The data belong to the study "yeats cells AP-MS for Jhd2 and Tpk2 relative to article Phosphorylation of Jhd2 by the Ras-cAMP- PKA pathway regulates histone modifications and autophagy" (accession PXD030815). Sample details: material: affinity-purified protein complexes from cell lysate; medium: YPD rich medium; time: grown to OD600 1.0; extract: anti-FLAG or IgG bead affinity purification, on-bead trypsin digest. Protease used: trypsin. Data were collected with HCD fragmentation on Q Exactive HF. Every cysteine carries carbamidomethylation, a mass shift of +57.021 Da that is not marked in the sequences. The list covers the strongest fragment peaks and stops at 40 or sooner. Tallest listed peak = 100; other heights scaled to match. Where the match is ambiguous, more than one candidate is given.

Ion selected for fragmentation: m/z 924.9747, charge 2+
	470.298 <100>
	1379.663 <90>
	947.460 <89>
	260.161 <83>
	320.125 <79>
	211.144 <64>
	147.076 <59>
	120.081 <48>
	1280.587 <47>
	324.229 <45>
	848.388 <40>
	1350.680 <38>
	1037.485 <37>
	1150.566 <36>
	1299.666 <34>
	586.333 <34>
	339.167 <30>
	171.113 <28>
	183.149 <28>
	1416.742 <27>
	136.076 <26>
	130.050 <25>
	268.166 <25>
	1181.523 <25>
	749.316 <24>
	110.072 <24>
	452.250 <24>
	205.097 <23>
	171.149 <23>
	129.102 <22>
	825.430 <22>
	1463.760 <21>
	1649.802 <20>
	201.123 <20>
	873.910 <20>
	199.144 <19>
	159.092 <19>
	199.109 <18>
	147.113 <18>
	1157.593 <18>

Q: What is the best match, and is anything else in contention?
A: GFDIPNVEGHDVVPLLQ 99%

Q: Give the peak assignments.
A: {"110.072": "imm(H)", "120.081": "imm(F)", "130.050": "y1-NH3", "147.076": "y1", "171.149": "internal VV-CO", "183.149": "internal IP-CO", "199.144": "internal VV", "205.097": "b2", "211.144": "internal IP", "260.161": "y2", "320.125": "b3", "324.229": "internal PLL", "452.250": "y8-NH3 2+", "470.298": "y4", "1181.523": "b11", "1280.587": "b12", "1379.663": "b13", "1416.742": "y13"}